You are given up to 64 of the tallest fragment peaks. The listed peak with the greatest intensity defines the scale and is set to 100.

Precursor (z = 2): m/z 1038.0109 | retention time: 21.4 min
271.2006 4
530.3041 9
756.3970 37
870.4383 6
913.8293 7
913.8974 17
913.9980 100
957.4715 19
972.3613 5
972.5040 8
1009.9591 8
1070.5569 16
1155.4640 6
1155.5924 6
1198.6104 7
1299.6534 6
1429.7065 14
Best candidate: LYQNQETQLSNPELNQR
P(correct): 90%
Other candidates: none close
Mods: none
Molecular formula: C87H139N27O32
Calculated monoisotopic mass: 2074.0079 Da
Intensity explained: 37%
Bond coverage: 7 of 16
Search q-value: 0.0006
Species: Spironucleus salmonicida
Residues the ladder does not order: L1-E6, P12-E13, L14-R17
Peak annotations: [(530.3041, "y4"), (756.3970, "y6"), (870.4383, "y7"), (957.4715, "y8"), (1070.5569, "y9"), (1198.6104, "y10"), (1299.6534, "y11")]

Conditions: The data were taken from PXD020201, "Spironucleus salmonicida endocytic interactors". Source species: Spironucleus salmonicida. Sample details: extract: native anti-HA co-immunoprecipitation eluate. The peptides come from proteins digested with trypsin. The instrument in this experiment was Orbitrap Fusion Lumos.